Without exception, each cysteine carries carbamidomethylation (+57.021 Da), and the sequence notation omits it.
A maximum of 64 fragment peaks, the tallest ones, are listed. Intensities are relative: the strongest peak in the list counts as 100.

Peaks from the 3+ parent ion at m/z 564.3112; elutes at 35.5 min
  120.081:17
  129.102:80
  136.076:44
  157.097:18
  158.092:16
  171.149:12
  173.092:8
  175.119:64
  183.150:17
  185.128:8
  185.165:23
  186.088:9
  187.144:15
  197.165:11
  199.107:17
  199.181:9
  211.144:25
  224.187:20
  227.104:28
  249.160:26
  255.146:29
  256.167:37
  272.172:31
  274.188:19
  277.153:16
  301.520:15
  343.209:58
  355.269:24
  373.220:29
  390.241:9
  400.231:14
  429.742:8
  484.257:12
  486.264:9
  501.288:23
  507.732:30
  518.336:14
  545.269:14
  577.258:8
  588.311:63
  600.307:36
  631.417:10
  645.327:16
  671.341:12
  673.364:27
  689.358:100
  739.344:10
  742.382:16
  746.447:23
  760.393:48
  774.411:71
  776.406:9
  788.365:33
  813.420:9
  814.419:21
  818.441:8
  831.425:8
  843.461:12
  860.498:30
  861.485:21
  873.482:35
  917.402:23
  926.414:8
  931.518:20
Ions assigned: 136.076 immonium Y; 158.092 y1-NH3; 173.092 AT internal; 175.119 y1; 186.088 NA internal; 199.107 TP internal; 249.160 IY-CO internal; 255.146 y2-NH3; 272.172 y2; 277.153 IY internal; 355.269 b3; 373.220 y3; 390.241 LIY internal; 484.257 y4-NH3; 501.288 y4; 518.336 b4; 588.311 y5; 631.417 b5; 671.341 y6-H2O; 689.358 y6; 742.382 y7-H2O; 746.447 b6; 760.393 y7; 813.420 y8-H2O; 814.419 y8-NH3; 831.425 y8; 843.461 b7-NH3; 860.498 b7; 931.518 b8
ID: KLIYLDNAATSQTPR
Confidence: 0.99
Calculated mass: 1689.9050 Da | Matched intensity: 48% | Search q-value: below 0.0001 | Neutral mass: 1689.912 Da | Order taken from the database: K1-I3
Probably mixed in: GVVVTGDLAAAR [z=2] - 157.097 b2; 256.167 b3; 673.364 y7; 774.411 y8; 873.482 y9

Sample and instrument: Source species: Streptomyces peucetius subsp. caesius. Peptides were generated by digestion with trypsin. Data were collected with HCD fragmentation on Q Exactive HF.